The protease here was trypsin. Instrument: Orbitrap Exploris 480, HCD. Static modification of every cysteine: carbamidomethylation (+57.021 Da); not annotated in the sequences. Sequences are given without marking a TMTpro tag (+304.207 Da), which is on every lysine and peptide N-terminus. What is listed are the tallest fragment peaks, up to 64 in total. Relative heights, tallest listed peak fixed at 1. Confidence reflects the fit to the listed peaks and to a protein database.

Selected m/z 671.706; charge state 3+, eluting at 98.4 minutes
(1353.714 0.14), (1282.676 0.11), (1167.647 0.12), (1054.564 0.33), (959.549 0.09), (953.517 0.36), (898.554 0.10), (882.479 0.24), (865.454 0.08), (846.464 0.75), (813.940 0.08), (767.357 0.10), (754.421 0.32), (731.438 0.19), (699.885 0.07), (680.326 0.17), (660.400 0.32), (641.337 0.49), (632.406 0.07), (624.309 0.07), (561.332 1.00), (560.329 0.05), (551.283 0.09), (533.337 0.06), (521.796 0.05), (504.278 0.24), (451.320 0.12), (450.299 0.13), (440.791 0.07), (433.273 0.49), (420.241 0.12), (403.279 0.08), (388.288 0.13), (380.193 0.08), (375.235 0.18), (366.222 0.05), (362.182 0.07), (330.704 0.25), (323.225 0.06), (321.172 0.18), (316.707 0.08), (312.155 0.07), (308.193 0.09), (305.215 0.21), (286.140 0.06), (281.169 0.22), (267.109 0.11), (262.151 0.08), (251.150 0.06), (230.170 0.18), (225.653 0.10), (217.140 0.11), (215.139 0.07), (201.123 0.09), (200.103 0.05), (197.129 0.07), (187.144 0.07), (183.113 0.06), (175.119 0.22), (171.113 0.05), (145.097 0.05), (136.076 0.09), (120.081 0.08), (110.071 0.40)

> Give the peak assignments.
  175.119 y1 +R
  262.151 y2 +S
  375.235 y3 +L
  504.278 y4 +E
  641.337 y5 +H
  321.172 y5(2+)
  754.421 y6 +L
  882.479 y7 +Q
  953.517 y8 +A
  1054.564 y9 +T
  1167.647 y10 +L
  1282.676 y11 +D
  1353.714 y12 +A
  433.273 b1 +Q
  561.332 b2 +Q
  660.400 b3 +V
  731.438 b4 +A
  846.464 b5 +D
  959.549 b6 +L
  624.309 y5-17
  865.454 y7-17
  533.337 a2
  632.406 a3
  171.113 internal VA
  183.113 internal LS-18
  187.144 internal LT-28
  197.129 internal LT-18
  200.103 internal AQ
  201.123 internal LS
  215.139 internal LT
  251.150 internal LH
  267.109 internal HE
  286.140 internal VAD
  362.182 internal LHE-18
  380.193 internal LHE
  110.071 imm H
  305.215 cleaved tag

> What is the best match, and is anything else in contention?
QQVADLTAQLHELSR
Certainty: 99%

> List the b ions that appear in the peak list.
b1, b2, b3, b4, b5 and b6.

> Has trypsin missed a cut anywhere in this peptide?
Missed sites: 0.

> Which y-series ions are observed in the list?
y1, y2, y3, y4, y5, y6, y7, y8, y9, y10, y11 and y12.

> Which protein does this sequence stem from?
Disheveled-associated activator of morphogenesis 1 (DAAM1, Q9Y4D1), residues 506 to 520.